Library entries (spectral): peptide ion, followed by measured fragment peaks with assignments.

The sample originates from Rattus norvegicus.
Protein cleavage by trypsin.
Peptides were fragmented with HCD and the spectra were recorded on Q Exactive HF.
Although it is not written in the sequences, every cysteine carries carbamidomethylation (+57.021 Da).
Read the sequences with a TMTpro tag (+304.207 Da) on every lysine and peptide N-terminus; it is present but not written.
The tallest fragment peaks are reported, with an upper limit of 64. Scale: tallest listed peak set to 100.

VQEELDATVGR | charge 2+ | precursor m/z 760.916
503.294;100 <y5>,
175.119;59 <y1>,
305.214;44 <intact tag>,
230.170;33,
451.320;32,
304.025;30,
404.283;29 <b1>,
136.076;27,
522.267;26,
158.092;18 <y1-NH3>,
1365.699;17,
1360.683;16,
886.448;16,
790.427;15 <b4>,
1364.694;15,
860.449;14 <y8>,
376.288;14 <a1>,
388.288;13,
120.081;13,
392.246;12,
323.225;11,
731.405;11 <y7>,
233.180;10,
433.273;10,
1363.689;9,
322.187;9,
505.330;9,
508.341;9,
522.358;9,
532.341;9 <b2>,
1018.538;9 <b6>,
629.367;8,
339.687;8,
232.177;8,
661.387;8 <b3>,
418.298;8,
654.380;8,
885.444;7,
215.114;7 <y2-NH3>,
406.262;7,
485.283;7 <y5-H2O>,
173.129;7,
270.108;7,
505.241;7,
213.087;7,
331.208;6 <y3>,
459.267;6,
387.151;6 <internal QEE>,
258.109;6,
432.257;6 <y4>,
197.129;6,
157.108;6 <y1-H2O>,
185.092;6,
201.124;6,
766.408;6,
504.256;6,
1117.547;6 <y10>,
232.141;6 <y2>,
159.092;5,
212.103;5,
508.794;5,
362.236;5,
661.341;5,
215.139;5
Confidence: 99%

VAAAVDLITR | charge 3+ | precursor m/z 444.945
546.358;100 <b3>,
475.321;78 <b2>,
617.362;61 <y5>,
617.394;54 <b4>,
502.336;52 <y4>,
404.283;51 <b1>,
434.258;49,
175.119;35 <y1>,
389.251;35 <y3>,
359.029;35,
259.140;27 <y2-NH3>,
547.341;22,
201.124;20 <internal DL-CO>,
276.167;20 <y2>,
376.288;19 <a1>,
305.215;15 <intact tag>,
304.027;14,
229.119;12 <internal DL>,
716.432;11 <y6>,
143.118;11 <internal AV-CO>,
158.093;10 <y1-NH3>,
518.364;9 <a3>,
167.056;9,
519.347;7,
230.171;7,
212.067;7,
545.354;6,
831.489;6 <b6>,
215.103;6 <internal VD>,
589.400;6 <a4>,
199.181;6,
372.225;6 <y3-NH3>,
144.077;5,
215.139;5 <internal IT>,
406.262;5,
171.113;5 <internal AV>,
286.140;5 <internal AVD>,
225.043;5,
474.318;4,
120.081;4,
787.468;4 <y7>,
187.108;4 <internal VD-CO>,
342.998;4,
341.018;4,
195.040;4,
241.130;4,
328.187;4 <internal VDL>,
418.299;4,
660.425;3,
169.097;3,
599.351;3 <y5-H2O>,
187.144;3 <internal IT-CO>,
149.045;3,
447.325;3 <a2>,
216.135;3,
403.280;3,
342.203;3 <internal DLI>,
600.334;3 <y5-NH3>,
616.392;2,
304.230;2,
458.308;2,
215.114;2,
325.151;2,
157.109;2 <y1-H2O>
Confidence: 99%

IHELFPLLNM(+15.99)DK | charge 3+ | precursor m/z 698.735
342.703;100 <b3++>,
418.298;51 <b1>,
399.245;47 <b4++>,
278.182;45 <b2++>,
451.320;35 <y1>,
684.400;31 <b3>,
183.149;27 <internal PL-CO>,
555.357;24 <b2>,
305.214;22 <intact tag>,
401.287;20,
175.119;19,
797.485;18 <b4>,
211.144;18 <internal PL>,
566.347;17 <y2>,
120.081;17 <immonium F>,
390.303;16 <a1>,
385.248;16,
328.706;14,
763.427;14 <y4-CH4SO>,
472.779;12 <b5++>,
230.170;11,
1239.676;10,
388.288;10,
944.552;10 <b5>,
649.384;10 <y3-CH4SO>,
1235.662;9,
458.782;9,
521.306;9 <b6++>,
376.242;8,
136.076;7,
876.510;7 <y5-CH4SO>,
656.405;6 <a3>,
159.092;6,
342.202;6,
1238.673;6,
569.325;6,
264.185;6,
527.362;5 <a2>,
995.519;5,
465.245;5,
916.557;5 <a5>,
449.777;5,
827.425;5 <y4>,
233.180;5,
1234.662;5,
769.489;4 <a4>,
767.368;4,
463.774;4 <b5-H2O++>,
267.109;4 <internal HE>,
672.367;4,
390.240;4 <b4-H2O++>,
245.128;4 <internal FP>,
713.382;4 <y3>,
341.186;4,
324.228;3 <internal PLL>,
323.225;3,
398.743;3,
735.421;3,
199.180;3,
746.399;3,
304.021;3,
732.421;3,
181.061;3,
417.294;3
Confidence: 99%